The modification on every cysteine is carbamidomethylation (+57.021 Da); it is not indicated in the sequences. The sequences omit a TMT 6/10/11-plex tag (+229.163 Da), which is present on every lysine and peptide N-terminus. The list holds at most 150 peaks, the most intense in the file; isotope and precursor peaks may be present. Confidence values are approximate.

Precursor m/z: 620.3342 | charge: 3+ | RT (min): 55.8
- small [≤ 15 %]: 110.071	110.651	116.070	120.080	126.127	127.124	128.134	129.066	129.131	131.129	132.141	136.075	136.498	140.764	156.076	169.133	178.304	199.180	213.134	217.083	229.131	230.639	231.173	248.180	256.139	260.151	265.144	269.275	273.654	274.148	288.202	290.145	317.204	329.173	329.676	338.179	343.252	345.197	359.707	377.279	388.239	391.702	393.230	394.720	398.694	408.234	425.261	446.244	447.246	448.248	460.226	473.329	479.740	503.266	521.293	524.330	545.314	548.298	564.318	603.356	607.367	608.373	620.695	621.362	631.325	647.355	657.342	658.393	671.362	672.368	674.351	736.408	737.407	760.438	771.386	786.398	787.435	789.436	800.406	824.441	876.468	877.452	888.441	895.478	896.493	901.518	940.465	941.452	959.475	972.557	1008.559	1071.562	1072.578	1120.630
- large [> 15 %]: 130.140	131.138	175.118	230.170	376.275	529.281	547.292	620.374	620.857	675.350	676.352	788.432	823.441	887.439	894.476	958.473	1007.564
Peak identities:
110.071,immonium H
126.127,tag reporter
127.124,tag reporter
128.134,tag reporter
129.131,tag reporter
130.140,tag reporter
131.138,tag reporter
132.141,tag reporter isotope
175.118,y1
213.134,y3++
217.083,SE internal
230.170,tag ion
231.173,tag ion isotope
288.202,y2
317.204,a1
345.197,b1
391.702,y6-H2O++
408.234,y3-NH3
425.261,y3
446.244,b2
447.246,b2 isotope
479.740,y8++
524.330,y4
529.281,b3-H2O
547.292,b3
548.298,b3 isotope
607.367,y5-CH4SO
608.373,y5-CH4SO isotope
647.355,a4
657.342,b4-H2O
671.362,y5
672.368,y5 isotope
675.350,b4
676.352,b4 isotope
736.408,y6-CH4SO
737.407,y6-CH4SO isotope
760.438,a5
786.398,b12++
788.432,b5
789.436,b5 isotope
800.406,y6
823.441,y7-CH4SO
824.441,y7-CH4SO isotope
887.439,y7
888.441,y7 isotope
894.476,y8-CH4SO
895.478,y8-CH4SO isotope
901.518,b6
940.465,y8-H2O
941.452,y8-NH3
958.473,y8
959.475,y8 isotope
972.557,b7
1007.564,y9-CH4SO
1008.559,y9-CH4SO isotope
1071.562,y9
Peptide call: DTTQLLASEM[+15.9949]VHLR
Estimated confidence: near certain, 99%
Mods: oxidation on M10 | Calculated monoisotopic mass: 1857.9821 Da | Share of listed intensity explained: 69% | Backbone bonds with an ion: 13 of 13 | Order taken from the database: none

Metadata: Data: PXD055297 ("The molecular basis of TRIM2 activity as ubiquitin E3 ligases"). Organisms in this study: Homo sapiens and Mus musculus. Recorded for this sample: method: TMT isobaric labelling, high pH reversed-phase fractionation, nanoLC-MS/MS DDA; fraction: fraction 11. The peptides result from digestion with trypsin. Acquired with HCD fragmentation.